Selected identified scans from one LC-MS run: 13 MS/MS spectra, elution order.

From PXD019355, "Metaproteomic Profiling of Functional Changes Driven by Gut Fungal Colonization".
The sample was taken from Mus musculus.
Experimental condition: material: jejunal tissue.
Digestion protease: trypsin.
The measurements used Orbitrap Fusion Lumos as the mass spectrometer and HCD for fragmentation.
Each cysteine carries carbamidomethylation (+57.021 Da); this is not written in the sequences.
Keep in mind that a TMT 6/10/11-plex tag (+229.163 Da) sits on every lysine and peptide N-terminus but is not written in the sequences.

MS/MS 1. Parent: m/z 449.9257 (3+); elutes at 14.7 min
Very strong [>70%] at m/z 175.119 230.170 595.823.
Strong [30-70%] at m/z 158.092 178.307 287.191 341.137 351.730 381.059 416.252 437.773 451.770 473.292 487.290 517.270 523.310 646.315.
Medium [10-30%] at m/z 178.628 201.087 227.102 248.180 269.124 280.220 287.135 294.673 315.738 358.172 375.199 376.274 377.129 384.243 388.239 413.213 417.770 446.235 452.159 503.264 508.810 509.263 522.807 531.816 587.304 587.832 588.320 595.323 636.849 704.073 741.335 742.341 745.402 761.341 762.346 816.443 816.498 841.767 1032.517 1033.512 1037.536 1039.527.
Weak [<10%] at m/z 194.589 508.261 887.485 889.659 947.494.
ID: KDEAAAER
Reliability: confident
Other candidates: nothing close
Explained intensity: 43%; Backbone bonds with an ion: 7 of 7; Protein match: Solute carrier family 2, facilitated glucose transporter member 5 (Slc2a5, Q9WV38); Location: 224-231
Fragment matches:
y1 175.119
whole tag 230.170
b2++ 351.730
b5++ 487.290
y6 646.315
b4++ 451.770
b3++ 416.252
y5 517.270
b6++ 13C 523.310
y1-NH3 158.092
b6++ 522.807
y4 446.235
y3 375.199
y7 761.341
y3-NH3 358.172
y2-NH3 287.135

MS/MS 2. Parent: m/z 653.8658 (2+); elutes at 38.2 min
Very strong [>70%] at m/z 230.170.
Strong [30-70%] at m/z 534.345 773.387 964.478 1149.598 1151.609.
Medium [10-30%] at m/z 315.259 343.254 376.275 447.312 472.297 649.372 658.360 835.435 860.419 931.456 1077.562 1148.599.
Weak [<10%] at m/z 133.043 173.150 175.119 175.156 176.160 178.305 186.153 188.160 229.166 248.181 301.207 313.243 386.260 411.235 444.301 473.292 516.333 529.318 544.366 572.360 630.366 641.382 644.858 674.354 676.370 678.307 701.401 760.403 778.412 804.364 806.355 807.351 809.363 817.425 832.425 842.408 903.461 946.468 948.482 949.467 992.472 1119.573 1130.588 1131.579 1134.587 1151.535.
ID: IEGEDSAK
Reliability: confident
Other candidates: nothing close
Explained intensity: 65%; Backbone bonds with an ion: 7 of 7; Protein match: Phosphoenolpyruvate carboxykinase, cytosolic [GTP] (Pck1, Q9Z2V4); Location: 544-551
Fragment matches:
whole tag 230.170
b5 773.387
y3 534.345
y7 964.478
a1 315.259
y1 376.275
b2 472.297
b1 343.254
y6 835.435
b6 860.419
y2 447.312
b4 658.360
y4 649.372
b7 931.456
y7-H2O 946.468
a2 444.301
a4 630.366
b3 529.318
a7 903.461
p-H2O++ 644.858
y5 778.412
a6 832.425
y5-H2O 760.403
y6-H2O 817.425
b6-H2O 842.408
y3-H2O 516.333

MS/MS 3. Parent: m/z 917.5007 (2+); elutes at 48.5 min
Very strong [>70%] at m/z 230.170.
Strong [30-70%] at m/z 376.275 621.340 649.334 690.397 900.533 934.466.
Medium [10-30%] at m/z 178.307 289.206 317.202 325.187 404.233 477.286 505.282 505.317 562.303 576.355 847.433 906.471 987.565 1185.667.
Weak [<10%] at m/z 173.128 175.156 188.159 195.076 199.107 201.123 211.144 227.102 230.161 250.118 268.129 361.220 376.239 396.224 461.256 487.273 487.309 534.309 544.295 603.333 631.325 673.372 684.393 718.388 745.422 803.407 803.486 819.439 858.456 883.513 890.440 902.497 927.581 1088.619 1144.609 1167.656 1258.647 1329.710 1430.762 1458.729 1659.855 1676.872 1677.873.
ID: SSTGSPTSPINAEK
Reliability: confident
Other candidates: nothing close
Explained intensity: 83%; Backbone bonds with an ion: 13 of 13
Fragment matches:
whole tag 230.170
b5 649.334
a5 621.340
y1 376.275
y6 900.533
y4 690.397
b8 934.466
b4 562.303
y2 505.317
a8 906.471
y9 1185.667
b1 317.202
b3 505.282
b7 847.433
b2 404.233
y3 576.355
int(PIN) 325.187
y7 987.565
a1 289.206
a3 477.286
b5-H2O 631.325
int(PT) 199.107
b11 1258.647
a7 819.439
a2 376.239
b13 1458.729
b10 1144.609
y12 1430.762
y8 1088.619
y9-H2O 1167.656
y2-H2O 487.309
y4-NH3 673.372
b3-H2O 487.273
y5 803.486
int(PI) 211.144
a4 534.309
y6-NH3 883.513
b4-H2O 544.295
int(PINA) 396.224

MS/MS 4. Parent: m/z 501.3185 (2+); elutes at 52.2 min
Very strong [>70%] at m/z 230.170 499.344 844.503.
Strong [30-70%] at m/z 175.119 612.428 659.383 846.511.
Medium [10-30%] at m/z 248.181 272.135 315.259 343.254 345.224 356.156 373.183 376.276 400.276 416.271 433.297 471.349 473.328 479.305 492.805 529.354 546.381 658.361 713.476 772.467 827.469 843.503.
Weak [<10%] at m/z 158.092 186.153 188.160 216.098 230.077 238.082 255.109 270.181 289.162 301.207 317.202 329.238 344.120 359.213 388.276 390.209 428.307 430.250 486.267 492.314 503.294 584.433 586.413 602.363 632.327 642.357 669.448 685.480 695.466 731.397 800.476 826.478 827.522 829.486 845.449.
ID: IGVITNR
Reliability: confident
Other candidates: nothing close
Explained intensity: 54%; Backbone bonds with an ion: 6 of 6
Fragment matches:
whole tag 230.170
b3 499.344
y6 659.383
b4 612.428
y1 175.119
b2 400.276
a3 471.349
b1 343.254
a1 315.259
y2-NH3 272.135
b5 713.476
y3-NH3 373.183
p-NH3++ 492.805
y1-NH3 158.092
b5-H2O 695.466
y4 503.294
a4 584.433
b6 827.522
y3 390.209
y4-NH3 486.267
p-H2O++ 492.314
a5 685.480
int(TN) 216.098
y6-NH3 642.357
y2 289.162
y5 602.363
int(GVI) 270.181

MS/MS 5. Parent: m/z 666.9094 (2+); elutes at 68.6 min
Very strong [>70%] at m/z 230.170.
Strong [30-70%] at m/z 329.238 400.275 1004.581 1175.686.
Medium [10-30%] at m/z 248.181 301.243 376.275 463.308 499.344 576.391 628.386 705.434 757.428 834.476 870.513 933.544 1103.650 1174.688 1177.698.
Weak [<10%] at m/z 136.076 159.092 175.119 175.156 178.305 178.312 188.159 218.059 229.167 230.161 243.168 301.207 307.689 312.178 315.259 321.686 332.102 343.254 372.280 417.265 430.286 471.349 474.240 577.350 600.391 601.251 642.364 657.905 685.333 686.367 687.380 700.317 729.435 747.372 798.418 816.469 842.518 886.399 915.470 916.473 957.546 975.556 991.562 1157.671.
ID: VAVEELSK
Reliability: confident
Other candidates: nothing close
Explained intensity: 64%; Backbone bonds with an ion: 7 of 7; Protein match: Ribosyldihydronicotinamide dehydrogenase [quinone] (Nqo2, Q9JI75); Location: 25-32
Fragment matches:
whole tag 230.170
b2 400.275
y7 1004.581
b1 329.238
y1 376.275
y5 834.476
b5 757.428
a1 301.243
y2 463.308
b3 499.344
b4 628.386
y6 933.544
y4 705.434
b6 870.513
y3 576.391
b7 957.546
a3 471.349
a5 729.435
a2 372.280
p-H2O++ 657.905
a4 600.391
a6 842.518
y5-H2O 816.469

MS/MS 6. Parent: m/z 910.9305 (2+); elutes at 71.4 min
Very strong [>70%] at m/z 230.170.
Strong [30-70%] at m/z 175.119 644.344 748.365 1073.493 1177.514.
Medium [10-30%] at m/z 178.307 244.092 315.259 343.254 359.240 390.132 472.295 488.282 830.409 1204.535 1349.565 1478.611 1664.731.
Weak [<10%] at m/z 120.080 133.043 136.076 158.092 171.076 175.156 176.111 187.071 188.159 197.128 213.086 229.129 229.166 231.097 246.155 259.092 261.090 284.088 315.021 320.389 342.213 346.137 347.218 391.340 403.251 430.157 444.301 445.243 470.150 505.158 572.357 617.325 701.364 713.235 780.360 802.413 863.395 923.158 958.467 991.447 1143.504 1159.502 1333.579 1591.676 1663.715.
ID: IEGDGEQDMEEIAR
Reliability: confident
Other candidates: nothing close
Explained intensity: 81%; Backbone bonds with an ion: 12 of 13; Protein match: Caldesmon 1 (Cald1, E9QA15); Location: 238-251
Fragment matches:
whole tag 230.170
y10 1177.514
y6 748.365
b8 1073.493
b4 644.344
y1 175.119
a1 315.259
b1 343.254
y12 1349.565
y3 359.240
b6 830.409
b2 472.295
y13 1478.611
y4 488.282
int(QD) 244.092
int(MEE) 390.132
b9 1204.535
b5 701.364
y2-NH3 229.129
y1-NH3 158.092
b7 958.467
b10 1333.579
int(ME) 261.090
y8 991.447
y5 617.325
y10-H2O 1159.502
a6 802.413
y2 246.155
y7 863.395
int(EE) 259.092
a2 444.301
int(DMEE) 505.158
int(DGEQ) 430.157
int(EG) 187.071
y3-NH3 342.213
int(EE-CO) 231.097

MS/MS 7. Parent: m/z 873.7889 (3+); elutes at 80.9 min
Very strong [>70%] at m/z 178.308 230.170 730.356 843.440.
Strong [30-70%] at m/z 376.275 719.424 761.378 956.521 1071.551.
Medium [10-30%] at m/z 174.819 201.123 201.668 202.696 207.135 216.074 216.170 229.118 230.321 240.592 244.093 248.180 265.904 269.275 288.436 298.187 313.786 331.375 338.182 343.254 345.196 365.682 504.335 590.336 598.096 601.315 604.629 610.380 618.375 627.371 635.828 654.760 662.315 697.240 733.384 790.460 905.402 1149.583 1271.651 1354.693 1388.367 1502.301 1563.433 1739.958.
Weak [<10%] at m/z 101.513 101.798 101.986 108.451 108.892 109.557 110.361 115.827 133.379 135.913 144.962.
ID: ENQELLDQATVEETATNGAK
Reliability: confident
Other candidates: nothing close
Explained intensity: 44%; Backbone bonds with an ion: 11 of 19; Protein match: Lipopolysaccharide-responsive and beige-like anchor protein (Lrba, Q9ESE1); Location: 1024-1043
Fragment matches:
b5 843.440
whole tag 230.170
b4 730.356
b7 1071.551
y1 376.275
y5 719.424
b6 956.521
y3 504.335
b3 601.315
y9 1149.583
y4 618.375
y6 790.460

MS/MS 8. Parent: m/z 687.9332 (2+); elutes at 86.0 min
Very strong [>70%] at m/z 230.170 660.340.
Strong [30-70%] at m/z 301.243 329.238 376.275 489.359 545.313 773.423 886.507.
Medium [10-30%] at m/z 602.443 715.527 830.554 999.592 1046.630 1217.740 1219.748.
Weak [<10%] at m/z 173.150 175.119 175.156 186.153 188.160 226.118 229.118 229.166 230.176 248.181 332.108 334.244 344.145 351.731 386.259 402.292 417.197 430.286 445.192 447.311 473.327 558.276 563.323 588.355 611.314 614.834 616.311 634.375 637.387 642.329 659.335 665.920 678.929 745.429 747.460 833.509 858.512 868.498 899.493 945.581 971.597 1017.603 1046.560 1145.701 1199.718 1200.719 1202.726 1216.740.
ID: VTDDIIIK
Reliability: confident
Other candidates: nothing close
Explained intensity: 81%; Backbone bonds with an ion: 7 of 7; Protein match: Plastin-1 (Pls1, Q3V0K9); Location: 518-525
Fragment matches:
b4 660.340
whole tag 230.170
y1 376.275
b5 773.423
b6 886.507
y2 489.359
b3 545.313
b1 329.238
a1 301.243
y4 715.527
y3 602.443
y7 1046.630
y5 830.554
b7 999.592
b2 430.286
int(TDD) 332.108
y6 945.581
int(TDDI) 445.192
a6 858.512
a5 745.429
p-H2O++ 678.929
a7 971.597
a2 402.292
b4-H2O 642.329
int(DI) 229.118
int(DDI) 344.145
b6-H2O 868.498
Likely also present: VFASLPQVER/2 at m/z 687.90, with y1 175.119, b4 634.375, b5 747.460, y8 899.493, y9 1046.560

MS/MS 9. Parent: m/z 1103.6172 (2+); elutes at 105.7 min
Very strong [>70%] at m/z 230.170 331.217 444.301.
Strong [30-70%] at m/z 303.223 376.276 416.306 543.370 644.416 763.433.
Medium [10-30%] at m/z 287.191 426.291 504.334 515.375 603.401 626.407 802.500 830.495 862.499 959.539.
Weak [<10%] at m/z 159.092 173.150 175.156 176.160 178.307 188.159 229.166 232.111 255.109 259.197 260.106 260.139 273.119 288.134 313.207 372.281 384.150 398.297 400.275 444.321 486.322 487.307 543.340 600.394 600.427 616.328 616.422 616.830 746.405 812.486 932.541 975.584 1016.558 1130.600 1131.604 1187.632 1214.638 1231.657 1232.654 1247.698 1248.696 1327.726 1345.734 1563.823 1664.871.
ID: TLVTWEGNTLVCVQK
Reliability: confident
Other candidates: nothing close
Explained intensity: 83%; Backbone bonds with an ion: 14 of 14; Protein match: Retinol-binding protein 2 (Rbp2, Q08652); Location: 85-99
Fragment matches:
whole tag 230.170
b2 444.301
b1 331.217
b3 543.370
b4 644.416
y1 376.276
y4 763.433
a1 303.223
a2 416.306
y2 504.334
a3 515.375
b4-H2O 626.407
y3 603.401
y5 862.499
b6 959.539
a5 802.500
b5 830.495
b2-H2O 426.291
b7 1016.558
y2-NH3 487.307
b9 13C 1232.654
int(GNT) 273.119
y6 975.584
int(TW) 288.134
imm W 159.092
int(VC) 260.106
b5-H2O 812.486
b9 1231.657
a4 616.422
y4-NH3 746.405
int(TW-CO) 260.139
y9 13C 1248.696
b8 1130.600
int(VC-CO) 232.111
int(GNT-H2O) 255.109
y9 1247.698
y2-H2O 486.322

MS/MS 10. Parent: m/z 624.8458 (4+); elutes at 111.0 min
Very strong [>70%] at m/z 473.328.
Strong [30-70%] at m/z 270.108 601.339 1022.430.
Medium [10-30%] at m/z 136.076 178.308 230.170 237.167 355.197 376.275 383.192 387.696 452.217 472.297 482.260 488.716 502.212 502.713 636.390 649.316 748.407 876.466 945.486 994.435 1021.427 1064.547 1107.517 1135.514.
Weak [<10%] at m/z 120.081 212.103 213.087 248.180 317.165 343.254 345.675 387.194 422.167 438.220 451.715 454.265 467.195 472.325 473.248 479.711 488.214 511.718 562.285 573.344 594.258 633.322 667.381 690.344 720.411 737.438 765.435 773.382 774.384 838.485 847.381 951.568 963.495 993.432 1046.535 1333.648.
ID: IEEFQSTPGDIVITTYPK
Reliability: confident
Other candidates: nothing close
Explained intensity: 51%; Backbone bonds with an ion: 14 of 17; Protein match: Sulfotransferase 1B1 (Sult1b1, Q9QWG7); Location: 31-48
Fragment matches:
y2 473.328
b3 601.339
int(PGD) 270.108
b4 748.407
y1 376.275
b5 876.466
int(PGDI) 383.192
whole tag 230.170
int(PGDIV) 482.260
b7 1064.547
b2 472.297
b6-H2O 945.486
imm Y 136.076
y3 636.390
y2++ 237.167
imm F 120.081
y5 838.485
b7-H2O 1046.535
b6 963.495
a3 573.344
y6 951.568
y4 737.438
y4-NH3 720.411
b1 343.254
b10 1333.648

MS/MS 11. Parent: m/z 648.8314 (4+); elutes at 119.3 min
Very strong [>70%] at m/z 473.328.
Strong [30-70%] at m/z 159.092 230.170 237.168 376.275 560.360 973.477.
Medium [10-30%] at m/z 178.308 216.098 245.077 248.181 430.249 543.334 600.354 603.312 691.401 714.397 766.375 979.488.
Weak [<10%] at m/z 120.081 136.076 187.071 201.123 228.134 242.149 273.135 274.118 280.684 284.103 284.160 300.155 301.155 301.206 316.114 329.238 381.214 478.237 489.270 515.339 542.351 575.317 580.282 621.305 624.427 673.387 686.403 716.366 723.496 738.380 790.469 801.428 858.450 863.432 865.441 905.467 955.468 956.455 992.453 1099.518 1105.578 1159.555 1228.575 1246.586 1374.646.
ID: AELGNSGDWSQIADEVMSPK
Reliability: confident
Other candidates: nothing close
Explained intensity: 75%; Backbone bonds with an ion: 17 of 19; Protein match: Villin-1 (Vil1, Q62468); Location: 730-749
Fragment matches:
y2 473.328
b8 973.477
imm W 159.092
y1 376.275
y3 560.360
whole tag 230.170
y2++ 237.168
y4 691.401
b2 430.249
b5 714.397
b4 600.354
b3 543.334
int(DE) 245.077
int(SQ) 216.098
b8-NH3 956.455
b9 1159.555
int(ADE) 316.114
b6 801.428
int(AD) 187.071
b1 301.206
b8-H2O 955.468
y5 790.469
b11 1374.646
a5 686.403
b7 858.450
a3 515.339
b10-H2O 1228.575
y4-H2O 673.387
int(ELG) 300.155
int(QI) 242.149
b10 1246.586
y8 1105.578
y3++ 280.684
int(WS) 274.118
y3-H2O 542.351

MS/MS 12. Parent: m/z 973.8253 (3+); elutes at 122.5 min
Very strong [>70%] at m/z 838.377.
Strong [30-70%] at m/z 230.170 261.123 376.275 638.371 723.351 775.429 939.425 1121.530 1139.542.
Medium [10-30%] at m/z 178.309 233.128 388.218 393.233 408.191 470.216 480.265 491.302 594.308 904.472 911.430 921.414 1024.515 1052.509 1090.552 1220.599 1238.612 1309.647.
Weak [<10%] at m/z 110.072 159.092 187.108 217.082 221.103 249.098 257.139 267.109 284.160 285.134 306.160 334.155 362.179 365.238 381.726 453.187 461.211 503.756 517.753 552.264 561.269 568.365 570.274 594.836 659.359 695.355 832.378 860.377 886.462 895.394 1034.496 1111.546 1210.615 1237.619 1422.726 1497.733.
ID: YSNEDTLSVALPYFWEHFDK
Reliability: confident
Other candidates: nothing close
Explained intensity: 88%; Backbone bonds with an ion: 18 of 19; Protein match: Elongation factor 1-gamma (Eef1g, Q9D8N0); Location: 297-316
Fragment matches:
b5 838.377
b8-H2O 1121.530
b6 939.425
y1 376.275
whole tag 230.170
y3 638.371
b8 1139.542
y4 775.429
int(PY) 261.123
b4 723.351
b6-H2O 921.414
int(PY-CO) 233.128
y2 491.302
b7 1052.509
b10 1309.647
b1 393.233
y18++ 1220.599
b9 1238.612
b3 594.308
int(PYF) 408.191
y5 904.472
y6 1090.552
a6 911.430
y4++ 388.218
a7 1024.515
b2 480.265
a4 695.355
a8 1111.546
imm W 159.092
int(HF-CO) 257.139
y9 1497.733
y7 1237.619
int(HF) 285.134
int(EH) 267.109
int(EH-H2O) 249.098
y5-H2O 886.462
a1 365.238
b7-H2O 1034.496
imm H 110.072
int(PYFWEH) 860.377
b11 1422.726
int(SV) 187.108
a9 1210.615
int(WEH) 453.187
int(FW-CO) 306.160
int(FW) 334.155
int(DT) 217.082

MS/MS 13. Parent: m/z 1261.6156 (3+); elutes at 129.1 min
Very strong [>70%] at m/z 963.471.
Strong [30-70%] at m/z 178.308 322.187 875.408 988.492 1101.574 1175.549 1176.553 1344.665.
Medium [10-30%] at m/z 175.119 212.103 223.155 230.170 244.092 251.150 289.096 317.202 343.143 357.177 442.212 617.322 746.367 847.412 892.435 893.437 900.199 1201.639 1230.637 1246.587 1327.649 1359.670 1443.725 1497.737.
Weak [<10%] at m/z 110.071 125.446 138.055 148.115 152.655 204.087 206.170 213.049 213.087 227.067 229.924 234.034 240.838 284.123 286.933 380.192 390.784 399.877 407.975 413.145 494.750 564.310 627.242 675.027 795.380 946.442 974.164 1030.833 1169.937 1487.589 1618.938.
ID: SWNEELLQDVCAGLAEELHLAPDAPGGMVEFR
Reliability: confident
Other candidates: nothing close
Explained intensity: 73%; Backbone bonds with an ion: 16 of 31; Protein match: Xanthine dehydrogenase/oxidase (Xdh, Q00519); Location: 479-510
Fragment matches:
y9 963.471
b5 875.408
b6 988.492
b7 1101.574
y11 13C 1176.553
y11 1175.549
y2 322.187
b9 1344.665
y12 1246.587
whole tag 230.170
b1 317.202
y8 13C 893.437
y8 892.435
y13 1359.670
a5 847.412
int(LH-CO) 223.155
int(PGGM) 343.143
b4 746.367
y1 175.119
int(NE) 244.092
int(LH) 251.150
b3 617.322
int(CAG) 289.096
int(PGGMV) 442.212
b10 1443.725
int(PGG) 212.103
int(LQD) 357.177
int(PD) 213.087
y9-NH3 946.442
imm H 110.071
y7 795.380
int(ELH) 380.192
int(APD) 284.123